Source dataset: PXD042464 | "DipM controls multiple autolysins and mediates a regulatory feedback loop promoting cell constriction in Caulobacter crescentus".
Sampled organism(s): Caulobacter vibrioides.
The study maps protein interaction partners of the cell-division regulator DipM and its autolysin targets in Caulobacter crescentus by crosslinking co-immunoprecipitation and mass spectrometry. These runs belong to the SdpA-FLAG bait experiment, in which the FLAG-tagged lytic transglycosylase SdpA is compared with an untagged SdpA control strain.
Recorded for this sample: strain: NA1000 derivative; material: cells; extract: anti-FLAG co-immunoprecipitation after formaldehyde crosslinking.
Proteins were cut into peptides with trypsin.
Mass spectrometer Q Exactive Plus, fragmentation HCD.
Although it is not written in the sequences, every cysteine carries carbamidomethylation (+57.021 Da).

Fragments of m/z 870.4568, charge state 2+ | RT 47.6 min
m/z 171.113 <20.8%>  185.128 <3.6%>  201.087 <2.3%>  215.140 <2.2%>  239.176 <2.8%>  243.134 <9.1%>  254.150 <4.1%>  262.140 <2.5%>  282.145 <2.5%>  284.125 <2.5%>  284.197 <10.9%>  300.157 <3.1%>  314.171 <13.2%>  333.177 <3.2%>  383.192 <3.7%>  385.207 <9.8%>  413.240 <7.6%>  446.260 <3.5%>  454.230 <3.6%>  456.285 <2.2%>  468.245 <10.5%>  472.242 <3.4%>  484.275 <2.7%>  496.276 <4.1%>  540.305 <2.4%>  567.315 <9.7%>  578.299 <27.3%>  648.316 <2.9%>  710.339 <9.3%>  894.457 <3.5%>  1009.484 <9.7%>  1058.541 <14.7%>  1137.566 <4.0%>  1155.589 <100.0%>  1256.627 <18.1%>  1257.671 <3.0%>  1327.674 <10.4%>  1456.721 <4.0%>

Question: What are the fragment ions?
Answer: y11 = 1155.589, y11++ = 578.299, b2 = 171.113, y12 = 1256.627, y10 = 1058.541, internal-ALE = 314.171, b3 = 284.197, y13 = 1327.674, internal-ALEA = 385.207, b6-H2O = 567.315, internal-LE = 243.134, b4 = 413.240, y14 = 1456.721, internal-AL = 185.128, y4 = 446.260, y9-H2O++ = 472.242, y3 = 333.177, internal-DIA = 300.157, y6 = 648.316, b5 = 484.275, y2 = 262.140, internal-EA = 201.087, internal-LE-CO = 215.140, a5 = 456.285

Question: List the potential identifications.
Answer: VALEATPPELASDIADK (confidence 99%)